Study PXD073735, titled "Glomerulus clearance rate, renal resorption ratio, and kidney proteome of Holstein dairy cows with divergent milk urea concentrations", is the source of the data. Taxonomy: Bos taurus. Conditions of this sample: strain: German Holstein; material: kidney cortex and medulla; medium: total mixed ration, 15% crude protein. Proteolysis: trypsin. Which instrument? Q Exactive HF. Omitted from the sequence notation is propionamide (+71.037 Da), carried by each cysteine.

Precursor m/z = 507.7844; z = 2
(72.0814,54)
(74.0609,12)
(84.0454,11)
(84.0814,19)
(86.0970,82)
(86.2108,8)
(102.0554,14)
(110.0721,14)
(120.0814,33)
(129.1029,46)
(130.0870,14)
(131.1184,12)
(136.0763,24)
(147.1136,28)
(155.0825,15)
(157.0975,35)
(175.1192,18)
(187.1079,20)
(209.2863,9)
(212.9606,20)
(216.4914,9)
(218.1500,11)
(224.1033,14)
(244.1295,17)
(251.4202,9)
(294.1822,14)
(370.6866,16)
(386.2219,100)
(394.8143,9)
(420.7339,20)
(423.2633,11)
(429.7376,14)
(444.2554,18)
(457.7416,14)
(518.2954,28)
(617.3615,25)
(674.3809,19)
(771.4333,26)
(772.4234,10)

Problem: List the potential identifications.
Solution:
1) VGSPGVSVNAK (very high, 99%)

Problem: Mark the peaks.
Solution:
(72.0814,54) imm(V)
(74.0609,12) unassigned
(84.0454,11) unassigned
(84.0814,19) imm(K-NH3)
(86.0970,82) unassigned
(86.2108,8) unassigned
(102.0554,14) unassigned
(110.0721,14) unassigned
(120.0814,33) unassigned
(129.1029,46) a2
(130.0870,14) y1-NH3
(131.1184,12) unassigned
(136.0763,24) unassigned
(147.1136,28) y1
(155.0825,15) int(PG)
(157.0975,35) b2
(175.1192,18) unassigned
(187.1079,20) int(VS)
(209.2863,9) unassigned
(212.9606,20) unassigned
(216.4914,9) unassigned
(218.1500,11) y2
(224.1033,14) unassigned
(244.1295,17) b3
(251.4202,9) unassigned
(294.1822,14) unassigned
(370.6866,16) unassigned
(386.2219,100) y8 2+
(394.8143,9) unassigned
(420.7339,20) y9-H2O 2+
(423.2633,11) unassigned
(429.7376,14) y9 2+
(444.2554,18) unassigned
(457.7416,14) unassigned
(518.2954,28) y5
(617.3615,25) y6
(674.3809,19) y7
(771.4333,26) y8
(772.4234,10) unassigned

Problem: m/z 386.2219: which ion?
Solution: m/z 386.2219 = y8 2+; the last 8 residues (PGVSVNAK), charge 2+.

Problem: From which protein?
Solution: AHNAK nucleoprotein (AHNAK, A0A3Q1NE82), residues 255 to 265.

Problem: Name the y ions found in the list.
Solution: y1, y2, y5, y6, y7, y8 and y9.